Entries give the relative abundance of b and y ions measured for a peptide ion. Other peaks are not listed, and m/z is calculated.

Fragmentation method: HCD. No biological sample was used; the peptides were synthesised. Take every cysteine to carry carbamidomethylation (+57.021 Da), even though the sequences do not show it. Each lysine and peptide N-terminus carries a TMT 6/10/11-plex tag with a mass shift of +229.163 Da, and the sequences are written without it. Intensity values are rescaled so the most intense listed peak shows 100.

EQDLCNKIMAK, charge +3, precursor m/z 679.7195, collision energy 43
359.213 43 = b1+
376.276 51 = y1+
447.313 36 = y2+
487.271 20 = b2+
524.851 5 = y5++
578.353 43 = y3+
602.298 100 = b3+
661.888 4 = y7++
673.861 17 = b7++
691.437 24 = y4+
715.382 16 = b4+
718.430 9 = y8++
730.403 6 = b8++
795.923 5 = b9++
831.441 7 = b10++
875.413 12 = b5+
989.456 14 = b6+

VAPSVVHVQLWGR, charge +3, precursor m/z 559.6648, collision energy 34
175.119 15 = y1+
232.140 6 = y2+
329.239 11 = b1+
400.276 23 = b2+
418.220 12 = y3+
448.248 60 = y7++
460.282 75 = b7++
497.783 6 = y8++
509.816 15 = b8++
531.304 24 = y4+
573.845 22 = b9++
584.361 42 = b4+
630.387 9 = b10++
639.359 8 = y11++
659.362 64 = y5+
674.878 8 = y12++
683.429 84 = b5+
751.938 4 = b12++
758.431 82 = y6+
782.497 100 = b6+
895.490 50 = y7+
994.558 12 = y8+

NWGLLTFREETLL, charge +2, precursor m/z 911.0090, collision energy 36
245.186 12 = y2+
344.213 100 = b1+
530.292 28 = b2+
587.314 34 = b3+
609.353 13 = b8++
700.398 54 = b4+
738.396 20 = b10++
739.406 11 = y12++
760.420 7 = y6+
788.920 22 = b11++
813.482 53 = b5+
845.462 23 = b12++
907.488 14 = y7+
914.530 27 = b6+
1008.536 16 = y8+
1121.620 19 = y9+
1234.704 10 = y10+
1291.726 34 = y11+
1477.805 31 = y12+

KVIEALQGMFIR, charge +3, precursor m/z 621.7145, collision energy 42
175.119 92 = y1+
288.203 12 = y2+
294.218 61 = b1++
343.752 60 = b2++
400.294 42 = b3++
435.271 8 = y3+
464.815 100 = b4++
500.334 98 = b5++
556.876 48 = b6++
566.312 6 = y4+
587.428 24 = b1+
620.905 32 = b7++
623.333 29 = y5+
649.416 67 = b8++
686.497 7 = b2+
714.936 3 = b9++
751.392 27 = y6+
799.581 5 = b3+
845.012 4 = b11++
864.476 14 = y7+
928.623 13 = b4+
935.513 26 = y8+
999.660 10 = b5+
1064.556 21 = y9+
1112.744 4 = b6+
1177.640 12 = y10+
1276.708 16 = y11+

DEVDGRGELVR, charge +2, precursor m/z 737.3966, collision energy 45
175.119 100 = y1+
274.187 10 = y2+
345.197 54 = b1+
387.271 21 = y3+
393.733 23 = y7++
451.232 6 = b6++
474.240 47 = b2+
516.314 5 = y4+
544.265 11 = b8++
565.302 6 = y10++
573.336 35 = y5+
650.341 5 = b10++
688.335 58 = b4+
745.357 11 = b5+
786.458 9 = y7+
901.458 2 = b6+
1087.522 6 = b8+

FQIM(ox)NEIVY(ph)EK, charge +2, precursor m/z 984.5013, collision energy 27
376.276 100 = y1+
377.239 59 = b1+
505.297 96 = b2+
618.381 74 = b3+
748.348 64 = y3+
765.417 26 = b4+
847.416 52 = y4+
879.460 20 = b5+
960.500 51 = y5+
1008.502 42 = b6+
1089.543 12 = y6+
1121.586 29 = b7+
1203.586 24 = y7+
1220.655 36 = b8+
1350.621 39 = y8+
1463.705 23 = y9+
1592.727 22 = b10+

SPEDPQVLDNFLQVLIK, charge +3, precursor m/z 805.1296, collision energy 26
317.202 7 = b1+
376.276 81 = y1+
489.360 85 = y2+
543.298 7 = b3+
602.444 100 = y3+
658.325 34 = b4+
701.512 46 = y4+
829.571 41 = y5+
883.436 19 = b6+
942.655 19 = y6+
982.504 40 = b7+
1095.588 26 = b8+
1210.615 15 = b9+
1318.793 7 = y9+
1324.658 12 = b10+
1471.727 10 = b11+
1584.811 7 = b12+

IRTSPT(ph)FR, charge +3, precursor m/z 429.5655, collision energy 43
175.119 100 = y1+
250.181 24 = b2++
300.705 7 = b3++
322.187 29 = y2+
343.254 37 = b1+
344.221 35 = b4++
392.748 4 = b5++

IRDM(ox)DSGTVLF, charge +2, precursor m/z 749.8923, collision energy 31
166.086 13 = y1+
279.170 28 = y2+
343.254 2 = b1+
378.239 1 = y3+
438.726 18 = b5++
482.242 3 = b6++
499.355 2 = b2+
510.753 5 = b7++
561.277 65 = b8++
610.811 100 = b9++
614.382 11 = b3+
667.353 59 = b10++
876.445 6 = b5+
1020.498 3 = b7+
1121.546 21 = b8+
1220.614 25 = b9+
1333.698 3 = b10+

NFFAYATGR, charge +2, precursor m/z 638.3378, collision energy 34
175.119 70 = y1+
232.140 14 = y2+
333.188 13 = y3+
344.213 85 = b1+
404.225 21 = y4+
491.282 52 = b2+
567.289 19 = y5+
709.387 100 = b4+
785.394 37 = y7+
872.450 54 = b5+
932.462 37 = y8+
943.488 40 = b6+
1044.535 15 = b7+
1101.557 12 = b8+

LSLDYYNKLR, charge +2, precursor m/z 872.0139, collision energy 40
175.119 66 = y1+
288.203 17 = y2+
343.254 84 = b1+
430.286 56 = b2+
543.319 19 = y6++
658.397 100 = b4+
728.416 10 = b8++
784.958 19 = b9++
821.461 14 = b5+
922.567 12 = y5+
1085.630 93 = y6+
1400.774 14 = y9+
1568.909 17 = b9+

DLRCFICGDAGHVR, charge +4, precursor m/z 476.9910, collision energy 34
175.119 32 = y1+
206.127 39 = y3++
234.638 27 = y4++
270.156 42 = y5++
274.187 27 = y2+
307.695 6 = b3++
327.670 3 = y6++
345.197 34 = b1+
387.710 16 = b4++
411.246 23 = y3+
436.196 5 = y8++
458.281 4 = b2+
461.244 44 = b5++
468.268 53 = y4+
517.786 51 = b6++
520.922 9 = y13+++
539.305 32 = y5+
597.802 14 = b7++
626.312 15 = b8++
654.332 9 = y6+
683.826 100 = b9++
711.353 16 = y7+
719.344 5 = b10++
747.855 18 = b11++
871.384 6 = y8+

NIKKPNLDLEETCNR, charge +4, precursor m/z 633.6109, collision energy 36
175.119 10 = y1+
289.162 2 = y2+
344.213 4 = b1+
391.276 10 = b4+++
407.781 3 = b3++
449.193 3 = y3+
457.297 2 = b2+
461.641 10 = b6+++
499.336 8 = b7+++
537.678 100 = b8+++
550.240 13 = y4+
575.373 11 = b9+++
586.410 4 = b4++
618.387 22 = b10+++
661.401 17 = b11+++
679.283 13 = y5+
691.958 2 = b6++
692.382 1 = y13+++
695.084 7 = b12+++
730.077 3 = y14+++
748.427 2 = b13+++
786.442 14 = b14+++
806.013 7 = b8++
808.325 11 = y6+
859.441 2 = y12++
862.556 2 = b9++
921.409 32 = y7+
927.077 3 = b10++
991.598 2 = b11++
1036.436 8 = y8+
1042.122 1 = b12++
1149.521 3 = y9+
1360.616 7 = y11+